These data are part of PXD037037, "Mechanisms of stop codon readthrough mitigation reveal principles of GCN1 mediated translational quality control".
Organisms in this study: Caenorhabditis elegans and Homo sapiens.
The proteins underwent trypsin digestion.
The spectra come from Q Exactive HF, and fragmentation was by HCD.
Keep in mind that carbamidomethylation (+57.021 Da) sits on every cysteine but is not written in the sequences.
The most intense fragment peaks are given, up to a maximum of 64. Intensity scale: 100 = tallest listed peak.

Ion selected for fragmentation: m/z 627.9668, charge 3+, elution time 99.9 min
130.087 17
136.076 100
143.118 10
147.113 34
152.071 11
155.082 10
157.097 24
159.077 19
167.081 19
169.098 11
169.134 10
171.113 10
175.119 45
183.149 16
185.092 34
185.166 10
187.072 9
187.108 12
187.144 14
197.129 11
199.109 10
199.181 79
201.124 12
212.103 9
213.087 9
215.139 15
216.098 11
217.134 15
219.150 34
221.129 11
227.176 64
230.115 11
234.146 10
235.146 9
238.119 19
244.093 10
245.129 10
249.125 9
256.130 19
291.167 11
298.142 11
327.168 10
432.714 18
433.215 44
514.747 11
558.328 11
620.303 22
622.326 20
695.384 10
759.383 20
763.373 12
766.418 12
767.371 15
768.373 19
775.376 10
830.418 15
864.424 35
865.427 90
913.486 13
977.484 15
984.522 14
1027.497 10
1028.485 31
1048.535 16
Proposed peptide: GDPSAASTFAFAHAM[+15.9949]IGSK
Assignment confidence: fairly confident, 90%
Modified residues: oxidation on M15
Error: +3.1 ppm
Backbone bonds with an ion: 9 of 18
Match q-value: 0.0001
Protein match: FIS1-related protein fis-2 (fis-2, Q6AHP8)
Location: 30-48
Organism: Caenorhabditis elegans
Precursor neutral mass: 1880.879 Da
Peak identities: [(130.087, "y1-NH3+"), (147.113, "y1+"), (234.146, "y2+"), (291.167, "y3+"), (558.328, "y6-CH4SO+"), (622.326, "y6+"), (695.384, "y7-CH4SO+"), (759.383, "y7+"), (763.373, "y15++"), (766.418, "y8-CH4SO+"), (830.418, "y8+"), (913.486, "y9-CH4SO+"), (977.484, "y9+"), (984.522, "y10-CH4SO+"), (1048.535, "y10+")]